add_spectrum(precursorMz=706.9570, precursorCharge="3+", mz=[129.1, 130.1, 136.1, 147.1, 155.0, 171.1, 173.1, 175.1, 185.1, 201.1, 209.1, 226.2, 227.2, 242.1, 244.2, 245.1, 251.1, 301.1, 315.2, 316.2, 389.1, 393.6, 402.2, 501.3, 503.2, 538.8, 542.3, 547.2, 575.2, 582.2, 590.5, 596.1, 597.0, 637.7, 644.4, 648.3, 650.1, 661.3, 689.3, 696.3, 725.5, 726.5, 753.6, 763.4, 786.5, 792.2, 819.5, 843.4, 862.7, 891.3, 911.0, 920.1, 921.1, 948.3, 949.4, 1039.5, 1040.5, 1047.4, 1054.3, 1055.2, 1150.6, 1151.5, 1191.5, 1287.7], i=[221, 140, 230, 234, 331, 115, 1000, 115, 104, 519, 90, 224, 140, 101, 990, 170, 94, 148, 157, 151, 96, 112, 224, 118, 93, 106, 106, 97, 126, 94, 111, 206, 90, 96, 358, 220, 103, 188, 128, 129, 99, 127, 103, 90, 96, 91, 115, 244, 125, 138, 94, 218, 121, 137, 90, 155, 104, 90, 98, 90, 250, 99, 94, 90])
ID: AEDS[Phospho]GEYHCVYHFVSAPK (prob. 0.95)
Modified residues: phosphorylation on S4
Formula: C91H128N23O32PS
Matched intensity: 48%
Protein match: Neuroplastin (Nptn, P97300)
Protein positions: 209-226
Residues whose order the peaks leave open: A1-E2, D3-Y7, V10-H12
Peaks accounted for:
173.1 a2
244.2 y2
201.1 b2
644.4 y11(2+)
1150.6 y10
147.1 y1
136.1 imm Y
226.2 y2-H2O
402.2 y4
129.1 y1-H2O
648.3 y6
315.2 y3
501.3 y5
1151.5 y10 M+1
1054.3 b9-H2O
251.1 y5(2+)
911.0 y16-H3PO4(2+)
1287.7 y11
1047.4 y9

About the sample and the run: Species: Mus musculus. Recorded for this sample: material: spinal cord lysate; extract: SDS-PAGE gel slice, in-gel trypsin digest. Data acquired on Orbitrap Fusion Lumos. Fragment m/z values are accurate only to about 0.5.